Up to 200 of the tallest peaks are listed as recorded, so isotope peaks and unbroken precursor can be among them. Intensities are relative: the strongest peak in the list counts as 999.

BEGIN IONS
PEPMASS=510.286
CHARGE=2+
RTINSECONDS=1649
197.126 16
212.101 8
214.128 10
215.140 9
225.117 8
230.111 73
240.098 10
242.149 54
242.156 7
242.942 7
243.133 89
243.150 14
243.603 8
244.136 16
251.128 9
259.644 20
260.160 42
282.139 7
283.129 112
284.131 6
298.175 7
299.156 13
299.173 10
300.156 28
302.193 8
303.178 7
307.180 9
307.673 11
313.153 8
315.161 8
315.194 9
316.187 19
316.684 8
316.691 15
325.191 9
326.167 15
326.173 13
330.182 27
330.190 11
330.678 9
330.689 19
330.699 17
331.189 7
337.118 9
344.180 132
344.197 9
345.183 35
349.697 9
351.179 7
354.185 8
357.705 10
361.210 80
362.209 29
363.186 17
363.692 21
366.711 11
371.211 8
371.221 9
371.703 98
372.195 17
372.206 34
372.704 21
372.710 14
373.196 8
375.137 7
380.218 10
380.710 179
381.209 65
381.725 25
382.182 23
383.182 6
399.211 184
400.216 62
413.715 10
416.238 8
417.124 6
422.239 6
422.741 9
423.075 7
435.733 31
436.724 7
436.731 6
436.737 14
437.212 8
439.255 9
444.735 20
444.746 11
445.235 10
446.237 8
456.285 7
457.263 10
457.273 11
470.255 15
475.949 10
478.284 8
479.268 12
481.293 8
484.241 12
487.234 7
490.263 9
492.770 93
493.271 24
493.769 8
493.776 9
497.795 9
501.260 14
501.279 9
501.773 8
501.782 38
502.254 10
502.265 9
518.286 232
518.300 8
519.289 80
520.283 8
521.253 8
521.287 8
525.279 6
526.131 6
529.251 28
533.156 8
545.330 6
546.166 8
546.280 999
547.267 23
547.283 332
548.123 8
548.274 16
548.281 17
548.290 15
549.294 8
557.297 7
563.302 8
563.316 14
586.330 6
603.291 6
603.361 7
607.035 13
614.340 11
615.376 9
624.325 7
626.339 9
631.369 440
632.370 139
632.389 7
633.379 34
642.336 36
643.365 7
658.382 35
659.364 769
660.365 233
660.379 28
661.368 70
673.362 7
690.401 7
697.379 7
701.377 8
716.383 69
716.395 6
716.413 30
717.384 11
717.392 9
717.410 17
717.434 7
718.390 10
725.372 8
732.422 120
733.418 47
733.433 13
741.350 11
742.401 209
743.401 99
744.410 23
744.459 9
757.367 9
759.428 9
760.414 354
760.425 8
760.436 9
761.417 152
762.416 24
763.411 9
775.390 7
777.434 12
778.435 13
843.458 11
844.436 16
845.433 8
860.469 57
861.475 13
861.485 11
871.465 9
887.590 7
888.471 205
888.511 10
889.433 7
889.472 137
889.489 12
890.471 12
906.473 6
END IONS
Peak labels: y2+ = 260.160, y3+ = 361.210, b2+ = 214.128, b4+ = 399.211, b5+ = 546.280, b6+ = 659.364, b6++ = 330.182, b7+ = 760.414, b7++ = 380.710, b8+ = 888.471, b8++ = 444.735, y2-H2O+ = 242.149, y2-NH3+ = 243.133, y3-NH3+ = 344.180, y4-H2O+ = 456.285, y4-NH3+ = 457.263, y5-H2O+ = 603.361, b4-NH3+ = 382.182, b5-NH3+ = 529.251, b6-NH3+ = 642.336, b7-H2O+ = 742.401, b7-H2O++ = 371.703, b7-NH3++ = 372.195, b8-H2O++ = 435.733, a5+ = 518.286, a6+ = 631.369, a7+ = 732.422, p-H2O++ = 501.279, p-NH3++ = 501.773, internal-IT = 215.140, internal-FIT-H2O = 344.197, internal-FIT = 362.209, y2-NH3+ isotope = 244.136, y3-NH3+ isotope = 345.183, b7-H2O++ isotope = 372.206, b7-H2O++ 2nd isotope = 372.704, b7-H2O++ 2nd isotope = 372.710, b7++ isotope = 381.209, b4-NH3+ isotope = 383.182, b4+ isotope = 400.216, b8++ isotope = 445.235, a5+ isotope = 519.289, b5+ isotope = 547.283, b5+ 2nd isotope = 548.281, a6+ isotope = 632.370, a6+ 2nd isotope = 633.379, b6+ isotope = 660.365, b6+ 2nd isotope = 661.368, b7-H2O+ isotope = 743.401, b7-H2O+ 2nd isotope = 744.410, b7+ isotope = 761.417, b7+ 2nd isotope = 762.416, b8+ isotope = 889.472, b8+ 2nd isotope = 890.471
Putative IDs:
  RGANFITQI | 0.99
Modified residues: none | Elemental formula: C45H74N14O13 | Intensity explained: 76% | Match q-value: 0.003 | Protein match: Dolichol-phosphate mannosyltransferase subunit 1 (Dpm1, O70152) | Order taken from the database: R1-G2, A3-N4

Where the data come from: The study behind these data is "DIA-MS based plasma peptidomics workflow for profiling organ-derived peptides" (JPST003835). Taxonomy: Mus musculus. The sample: material: plasma; extract: endogenous peptide extract. Undigested sample; no protease applied. Data were collected on timsTOF HT.